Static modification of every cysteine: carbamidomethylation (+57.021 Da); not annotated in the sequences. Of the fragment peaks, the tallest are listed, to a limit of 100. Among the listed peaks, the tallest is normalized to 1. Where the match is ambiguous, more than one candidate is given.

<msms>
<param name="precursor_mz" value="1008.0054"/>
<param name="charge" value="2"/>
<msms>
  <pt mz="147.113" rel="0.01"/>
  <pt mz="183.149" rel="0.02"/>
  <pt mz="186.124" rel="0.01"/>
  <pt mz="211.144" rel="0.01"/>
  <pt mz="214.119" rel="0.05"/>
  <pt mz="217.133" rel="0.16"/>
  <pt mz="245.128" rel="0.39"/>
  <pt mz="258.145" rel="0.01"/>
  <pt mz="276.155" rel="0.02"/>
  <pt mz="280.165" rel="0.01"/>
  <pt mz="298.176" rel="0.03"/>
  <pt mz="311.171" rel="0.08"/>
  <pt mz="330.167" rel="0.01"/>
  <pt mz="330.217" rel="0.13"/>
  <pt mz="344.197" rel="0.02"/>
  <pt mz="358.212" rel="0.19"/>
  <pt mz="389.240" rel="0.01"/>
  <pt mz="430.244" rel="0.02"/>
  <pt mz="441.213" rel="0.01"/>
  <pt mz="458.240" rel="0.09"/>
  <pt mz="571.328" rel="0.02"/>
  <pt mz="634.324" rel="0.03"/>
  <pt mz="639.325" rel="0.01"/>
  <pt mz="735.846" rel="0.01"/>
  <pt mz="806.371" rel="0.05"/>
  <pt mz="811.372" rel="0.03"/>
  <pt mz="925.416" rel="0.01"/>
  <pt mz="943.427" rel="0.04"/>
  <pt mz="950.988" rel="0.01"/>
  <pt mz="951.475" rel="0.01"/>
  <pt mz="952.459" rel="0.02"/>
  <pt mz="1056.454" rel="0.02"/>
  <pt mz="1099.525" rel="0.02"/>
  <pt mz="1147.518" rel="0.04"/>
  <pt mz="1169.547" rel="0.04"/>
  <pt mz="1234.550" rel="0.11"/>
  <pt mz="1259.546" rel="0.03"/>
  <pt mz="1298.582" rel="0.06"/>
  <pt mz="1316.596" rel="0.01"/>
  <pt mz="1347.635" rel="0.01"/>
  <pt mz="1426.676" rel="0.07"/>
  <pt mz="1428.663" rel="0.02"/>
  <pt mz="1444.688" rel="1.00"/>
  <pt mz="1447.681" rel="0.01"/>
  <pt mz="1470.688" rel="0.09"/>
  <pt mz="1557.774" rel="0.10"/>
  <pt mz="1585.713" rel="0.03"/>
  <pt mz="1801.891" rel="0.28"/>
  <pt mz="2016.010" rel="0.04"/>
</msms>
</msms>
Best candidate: [Carbamyl]-AVPFIPISGFHGDNMLEK
Confidence: 85%
PTMs: carbamylation on the N-terminus; Monoisotopic mass: 2013.9982 Da; Error: -1.0 ppm; Explained intensity: 83%; Bonds covered: 14 of 17; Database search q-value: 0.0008; Precursor neutral mass: 2013.996 Da; Order not shown by the fragments: G9-F10, G12-D13, N14-M15
Fragment matches:
- y1, 147.113
- int IP-CO, 183.149
- a2, 186.124
- int IP, 211.144
- b2, 214.119
- int PF-CO, 217.133
- int PF, 245.128
- y2-H2O, 258.145
- y2, 276.155
- int PIS-H2O, 280.165
- int PIS, 298.176
- b3, 311.171
- int VPF, 344.197
- int PFI, 358.212
- y3, 389.240
- a4, 430.244
- b4, 458.240
- b5, 571.328
- y5, 634.324
- int PISGFH, 639.325
- y7, 806.371
- y8-H2O, 925.416
- y8, 943.427
- y17²⁺, 950.988
- y10, 1147.518
- y11, 1234.550
- y12, 1347.635
- y13-H2O, 1426.676
- y13, 1444.688
- y14, 1557.774
- y16, 1801.891

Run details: This one is from Nematostella vectensis. Proteolytic enzyme: trypsin. Tandem mass spectra were obtained on Q Exactive. Fragment m/z values are singly charged equivalents where a charge could be assigned, and as recorded otherwise.